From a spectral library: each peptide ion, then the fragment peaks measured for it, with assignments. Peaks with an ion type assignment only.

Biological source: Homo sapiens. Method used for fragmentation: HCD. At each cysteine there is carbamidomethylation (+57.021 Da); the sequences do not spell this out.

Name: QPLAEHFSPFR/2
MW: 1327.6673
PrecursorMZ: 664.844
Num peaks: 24
110.072 5 imm H
120.081 3 imm F
175.120 10 y1
208.109 12 b2-H2O
209.093 3 b2-NH3
322.177 5 b3-NH3
393.212 6 b4-NH3
395.706 8 y6(2+)
402.216 4 y3-NH3
419.241 9 y3
495.748 4 y8(2+)
506.275 15 y4
552.289 5 y9(2+)
600.814 4 y10(2+)
653.343 21 y5
655.838 77 parent-H2O(2+)
656.334 100 parent-NH3(2+)
659.320 9 b6-NH3
790.403 22 y6
806.384 4 b7-NH3
893.422 6 b8-NH3
919.444 11 y7
990.483 8 y8
1103.567 16 y9
P(correct): 99%

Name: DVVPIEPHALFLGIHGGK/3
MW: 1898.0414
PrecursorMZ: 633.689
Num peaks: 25
110.072 26 imm H
120.081 14 imm F
157.134 11 int AL-CO
183.149 26 int PI-CO
185.129 12 int AL
187.108 100 a2
211.145 21 int PI
215.103 88 b2
235.119 19 int PH
261.156 16 y3
340.187 23 int PIE
398.215 20 y4
529.300 13 y15(3+)
568.320 18 y6
575.333 16 y11(2+)
623.856 37 y12(2+)
653.348 53 b6
679.371 18 y13-H2O(2+)
681.405 12 y7
793.446 42 y15(2+)
828.475 19 y8
941.557 21 y9
1012.592 21 y10
1149.656 11 y11
1246.703 34 y12
P(correct): 99%